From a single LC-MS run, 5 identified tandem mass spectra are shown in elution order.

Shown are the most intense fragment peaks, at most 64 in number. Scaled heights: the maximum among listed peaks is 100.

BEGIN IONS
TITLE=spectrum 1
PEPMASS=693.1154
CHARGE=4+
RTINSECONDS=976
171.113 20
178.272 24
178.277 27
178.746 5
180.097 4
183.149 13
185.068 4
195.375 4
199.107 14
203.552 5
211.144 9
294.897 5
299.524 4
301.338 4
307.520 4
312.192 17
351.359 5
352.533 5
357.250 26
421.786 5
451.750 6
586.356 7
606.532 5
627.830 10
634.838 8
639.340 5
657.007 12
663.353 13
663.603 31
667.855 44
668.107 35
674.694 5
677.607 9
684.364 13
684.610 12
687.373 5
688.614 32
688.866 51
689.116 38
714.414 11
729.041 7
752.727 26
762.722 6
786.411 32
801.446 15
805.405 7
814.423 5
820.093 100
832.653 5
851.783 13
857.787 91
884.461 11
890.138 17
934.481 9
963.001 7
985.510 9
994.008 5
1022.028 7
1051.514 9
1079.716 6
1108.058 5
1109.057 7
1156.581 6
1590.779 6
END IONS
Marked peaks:
  357.25 y3 +PIK
  586.36 y5 +TQ
  714.41 y6 +Q
  801.45 y7 +S
  451.75 y8^2 +T
  1022.03 y20^2
  752.73 y22^3 +GR
  786.41 y23^3 +T
  820.09 y24^3 +T
  857.79 y25^3 +L
  890.14 y26^3 +P
  667.86 y26^4
  199.11 b2 +TP
  312.19 b3 +L
  934.48 b19^2
  657.01 b20^3 +T
  171.11 a2
  688.61 p-18^4
  688.87 p-17^4
  183.15 int(PL-28)
  211.14 int(PL)
  668.11 y26^4 13C
  689.12 p-17^4 13C
Proposed peptide: TPLTTGRPGATQRIDSSGATSQTQPIK
Probability correct: 0.90
Cleavages seen: 11 of 26
Observed mass: 2768.432 Da
Order taken from the database: G6-R7, P8-A19, T23-Q24, P25-K27

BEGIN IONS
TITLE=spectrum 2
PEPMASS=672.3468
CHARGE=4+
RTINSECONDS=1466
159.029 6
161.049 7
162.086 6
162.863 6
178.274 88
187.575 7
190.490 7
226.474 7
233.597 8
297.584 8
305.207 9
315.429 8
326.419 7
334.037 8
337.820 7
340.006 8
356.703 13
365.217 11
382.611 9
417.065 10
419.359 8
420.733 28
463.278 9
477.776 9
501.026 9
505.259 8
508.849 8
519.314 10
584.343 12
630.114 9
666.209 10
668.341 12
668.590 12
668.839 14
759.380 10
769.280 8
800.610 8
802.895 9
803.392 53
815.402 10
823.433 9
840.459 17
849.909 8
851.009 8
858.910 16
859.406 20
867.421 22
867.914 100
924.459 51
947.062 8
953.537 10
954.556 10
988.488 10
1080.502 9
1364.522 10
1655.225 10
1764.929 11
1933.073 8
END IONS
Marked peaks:
  519.31 y5
  759.38 y13^2
  802.90 y14^2 +S
  867.42 y15^2 +E
  584.34 b5
  356.70 b6^2 +Q
  840.46 b7 +Q
  420.73 b7^2
  953.54 b8 +I
  858.91 y15-17^2
  823.43 b7-17
  859.41 y15-17^2 13C
Proposed peptide: IKDVQQQIESNEEQRNLDSATLK
Probability correct: 0.90
Cleavages seen: 7 of 22
Observed mass: 2685.358 Da
Order taken from the database: I1-Q5, N11-D18, S19-K23

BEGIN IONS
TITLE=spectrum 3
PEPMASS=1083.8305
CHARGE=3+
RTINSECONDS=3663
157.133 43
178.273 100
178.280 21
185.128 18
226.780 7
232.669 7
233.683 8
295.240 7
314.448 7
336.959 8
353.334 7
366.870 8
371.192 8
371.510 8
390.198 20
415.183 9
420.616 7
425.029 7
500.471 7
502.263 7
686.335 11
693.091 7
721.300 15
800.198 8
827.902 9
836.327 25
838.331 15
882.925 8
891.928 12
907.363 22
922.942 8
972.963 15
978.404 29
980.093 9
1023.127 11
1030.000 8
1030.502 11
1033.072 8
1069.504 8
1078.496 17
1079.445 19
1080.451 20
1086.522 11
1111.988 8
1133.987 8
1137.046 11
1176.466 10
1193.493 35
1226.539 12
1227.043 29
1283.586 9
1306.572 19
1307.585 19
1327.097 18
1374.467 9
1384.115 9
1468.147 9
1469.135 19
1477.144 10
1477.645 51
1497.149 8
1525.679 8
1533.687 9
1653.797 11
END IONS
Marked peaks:
  390.20 y3 +NEK
  721.30 y6 +TDD
  836.33 y7 +D
  907.36 y8 +A
  978.40 y9 +A
  1079.45 y10 +T
  1193.49 y11 +N
  1306.57 y12 +L
  185.13 b2 +AI
  686.34 b7
  1176.47 y11-17
  157.13 a2
  415.18 int(IDAD)
  1080.45 y10 13C
  1307.59 y12 13C
Proposed peptide: AIIDADSITQHPDFQQYLNTAADTDDNEK
Probability correct: 0.90
Cleavages seen: 10 of 28
Observed mass: 3248.470 Da
Order taken from the database: A1-I2, I3-S7, I8-Y17, T24-D26, N27-K29

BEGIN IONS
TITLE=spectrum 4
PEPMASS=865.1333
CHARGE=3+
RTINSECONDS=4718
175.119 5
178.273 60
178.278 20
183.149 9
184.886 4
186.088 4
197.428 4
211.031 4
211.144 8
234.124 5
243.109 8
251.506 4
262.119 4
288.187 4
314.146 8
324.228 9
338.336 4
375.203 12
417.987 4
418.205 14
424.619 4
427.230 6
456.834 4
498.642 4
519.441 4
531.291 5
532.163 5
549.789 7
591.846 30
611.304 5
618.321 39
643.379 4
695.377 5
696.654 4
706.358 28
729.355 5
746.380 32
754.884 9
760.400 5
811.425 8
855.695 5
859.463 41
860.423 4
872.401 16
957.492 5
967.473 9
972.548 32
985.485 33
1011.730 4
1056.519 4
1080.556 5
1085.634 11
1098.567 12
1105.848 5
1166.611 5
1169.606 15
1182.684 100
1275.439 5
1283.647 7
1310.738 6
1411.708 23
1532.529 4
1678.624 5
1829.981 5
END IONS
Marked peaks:
  175.12 y1 +R
  418.21 y3 +QD
  531.29 y4 +I
  618.32 y5 +S
  746.38 y6 +Q
  859.46 y7 +L
  972.55 y8 +L
  1085.63 y9 +L
  1182.68 y10 +P
  591.85 y10^2
  1310.74 y11 +Q
  872.40 b8
  985.49 b9 +I
  1098.57 b10 +L
  1169.61 b11 +A
  1283.65 b12 +N
  1411.71 b13 +Q
  729.36 y6-17
  611.30 b6-17
  967.47 b9-18
  1080.56 b10-18
  957.49 a9
  183.15 int(PL-28)
  186.09 int(AN)
  211.14 int(PL)
  243.11 int(NQ)
  314.15 int(ANQ)
  324.23 int(PLL)
  427.23 int(LANQ)
Proposed peptide: IGTINEEDILANQPLLLQSIQDR
Probability correct: 0.99
Cleavages seen: 14 of 22
Observed mass: 2592.378 Da
Order taken from the database: I1-D8, Q21-D22

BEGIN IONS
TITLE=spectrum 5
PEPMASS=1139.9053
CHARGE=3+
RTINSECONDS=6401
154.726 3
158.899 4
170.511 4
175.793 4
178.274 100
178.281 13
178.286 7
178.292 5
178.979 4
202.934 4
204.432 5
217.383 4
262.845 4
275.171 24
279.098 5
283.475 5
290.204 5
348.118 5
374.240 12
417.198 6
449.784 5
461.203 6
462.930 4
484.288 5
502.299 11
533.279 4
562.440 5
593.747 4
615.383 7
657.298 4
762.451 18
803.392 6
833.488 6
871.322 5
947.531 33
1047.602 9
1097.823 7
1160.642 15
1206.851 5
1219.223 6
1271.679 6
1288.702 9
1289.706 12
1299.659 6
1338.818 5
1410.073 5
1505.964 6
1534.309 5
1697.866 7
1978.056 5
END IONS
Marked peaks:
  275.17 y3 +GAK
  374.24 y4 +V
  502.30 y5 +Q
  615.38 y6 +L
  762.45 y7 +F
  833.49 y8 +A
  947.53 y9 +N
  1160.64 y11 +NV
  1288.70 y12 +Q
  1697.87 y15 +DFF
  279.10 b2 +DY
  1271.68 y12-17
  348.12 b3-18
  461.20 b4-18
  803.39 b8-18
  417.20 int(TTVD)
  1289.71 y12 13C
Proposed peptide: DYSLGATLNNEQITTVDFFQNVNAFLQVGAK
Probability correct: 0.90
Cleavages seen: 11 of 30
Observed mass: 3416.694 Da
Order taken from the database: D1-Y2, S3-V16, D17-F19, N21-V22, G29-K31

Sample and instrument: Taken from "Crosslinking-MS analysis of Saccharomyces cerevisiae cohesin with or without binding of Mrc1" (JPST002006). Species of origin: Saccharomyces cerevisiae. The digestion used trypsin. The instrument in this experiment was Orbitrap Fusion Lumos.